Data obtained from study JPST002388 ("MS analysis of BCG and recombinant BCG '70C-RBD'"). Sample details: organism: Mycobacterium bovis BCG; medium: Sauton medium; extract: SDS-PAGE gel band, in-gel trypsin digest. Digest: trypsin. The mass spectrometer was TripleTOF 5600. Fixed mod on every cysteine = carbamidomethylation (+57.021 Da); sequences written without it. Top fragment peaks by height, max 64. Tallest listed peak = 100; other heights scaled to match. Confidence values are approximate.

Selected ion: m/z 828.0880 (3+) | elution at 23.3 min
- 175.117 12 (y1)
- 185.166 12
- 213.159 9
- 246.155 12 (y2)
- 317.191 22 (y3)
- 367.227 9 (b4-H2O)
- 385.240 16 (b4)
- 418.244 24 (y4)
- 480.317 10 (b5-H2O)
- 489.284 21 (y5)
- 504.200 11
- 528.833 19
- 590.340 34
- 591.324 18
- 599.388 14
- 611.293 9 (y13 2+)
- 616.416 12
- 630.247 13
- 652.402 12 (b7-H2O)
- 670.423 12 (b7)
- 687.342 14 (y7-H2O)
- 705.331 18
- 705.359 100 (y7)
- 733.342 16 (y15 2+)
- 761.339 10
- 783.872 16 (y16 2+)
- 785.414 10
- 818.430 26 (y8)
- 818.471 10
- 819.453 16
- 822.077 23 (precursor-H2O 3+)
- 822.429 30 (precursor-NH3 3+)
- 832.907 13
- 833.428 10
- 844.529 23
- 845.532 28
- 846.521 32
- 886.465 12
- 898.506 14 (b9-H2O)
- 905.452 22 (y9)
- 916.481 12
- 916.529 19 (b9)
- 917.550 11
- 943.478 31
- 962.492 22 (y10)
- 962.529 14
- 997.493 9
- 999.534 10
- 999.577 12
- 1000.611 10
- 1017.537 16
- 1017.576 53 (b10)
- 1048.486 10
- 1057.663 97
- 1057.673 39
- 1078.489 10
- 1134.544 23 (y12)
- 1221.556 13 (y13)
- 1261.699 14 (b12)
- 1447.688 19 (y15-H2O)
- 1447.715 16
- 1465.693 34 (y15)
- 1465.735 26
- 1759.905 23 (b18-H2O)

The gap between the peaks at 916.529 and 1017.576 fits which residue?
A difference of 101.047 is observed; it matches threonine (T), residue mass 101.048.

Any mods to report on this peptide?
Yes, oxidation on M8.

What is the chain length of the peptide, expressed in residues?
Residue count: 25.

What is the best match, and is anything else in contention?
LGTLLTAM[+15.9949]VTPFSGDGSLDTATAAR (confidence 99%)

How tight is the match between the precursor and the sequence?
A theoretical m/z of 828.0880 puts the error at 0.0 ppm.

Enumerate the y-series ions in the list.
y1, y2, y3, y4, y5, y7, y8, y9, y10, y12, y13, y15 and y16.

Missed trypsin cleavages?
Zero missed sites.